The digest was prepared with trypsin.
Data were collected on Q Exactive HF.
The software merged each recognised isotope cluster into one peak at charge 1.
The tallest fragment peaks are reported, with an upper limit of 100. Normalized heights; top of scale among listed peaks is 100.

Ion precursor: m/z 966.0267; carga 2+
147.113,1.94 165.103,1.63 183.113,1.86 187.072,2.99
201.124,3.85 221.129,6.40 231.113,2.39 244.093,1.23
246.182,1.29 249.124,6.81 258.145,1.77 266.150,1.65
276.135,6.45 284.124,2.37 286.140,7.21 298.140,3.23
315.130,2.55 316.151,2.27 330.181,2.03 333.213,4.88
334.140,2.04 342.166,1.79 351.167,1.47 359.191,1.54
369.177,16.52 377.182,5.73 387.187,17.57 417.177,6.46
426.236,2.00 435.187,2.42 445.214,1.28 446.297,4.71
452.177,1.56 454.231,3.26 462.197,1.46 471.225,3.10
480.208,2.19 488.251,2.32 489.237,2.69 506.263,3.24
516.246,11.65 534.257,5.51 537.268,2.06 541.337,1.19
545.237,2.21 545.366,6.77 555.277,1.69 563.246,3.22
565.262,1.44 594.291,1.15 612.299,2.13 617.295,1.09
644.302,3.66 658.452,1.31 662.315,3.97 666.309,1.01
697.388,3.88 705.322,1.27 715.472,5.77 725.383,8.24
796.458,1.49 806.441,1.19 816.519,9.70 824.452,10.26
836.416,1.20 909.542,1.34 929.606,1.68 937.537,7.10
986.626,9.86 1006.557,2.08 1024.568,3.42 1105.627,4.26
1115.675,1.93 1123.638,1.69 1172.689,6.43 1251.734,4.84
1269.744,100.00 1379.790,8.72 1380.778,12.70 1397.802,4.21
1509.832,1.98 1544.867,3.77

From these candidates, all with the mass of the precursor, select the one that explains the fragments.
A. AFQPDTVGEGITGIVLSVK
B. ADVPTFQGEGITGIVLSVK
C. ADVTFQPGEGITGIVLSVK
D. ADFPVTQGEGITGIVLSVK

Option: C; peptide: ADVTFQPGEGITGIVLSVK.

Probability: 0.99
Peak labels: 147.113 [y1] | 246.182 [y2] | 333.213 [y3] | 446.297 [y4] | 545.366 [y5] | 658.452 [y6] | 715.472 [y7] | 816.519 [y8] | 929.606 [y9] | 986.626 [y10] | 1115.675 [y11] | 1172.689 [y12] | 1269.744 [y13] | 1397.802 [y14] | 1544.867 [y15] | 187.072 [b2] | 286.140 [b3] | 387.187 [b4] | 534.257 [b5] | 662.315 [b6] | 1251.734 [y13-H2O] | 1379.790 [y14-H2O] | 1380.778 [y14-NH3] | 369.177 [b4-H2O] | 516.246 [b5-H2O] | 644.302 [b6-H2O] | 258.145 [a3] | 359.191 [a4] | 506.263 [a5] | 183.113 [internal VT-H2O] | 201.124 [internal VT] | 221.129 [internal TF-CO] | 231.113 [internal TF-H2O] | 244.093 [internal GEG] | 249.124 [internal TF] | 276.135 [internal FQ] | 284.124 [internal PGE] | 298.140 [internal DVT-H2O] | 316.151 [internal DVT] | 377.182 [internal TFQ] | 454.231 [internal PGEGI] | 555.277 [internal PGEGIT]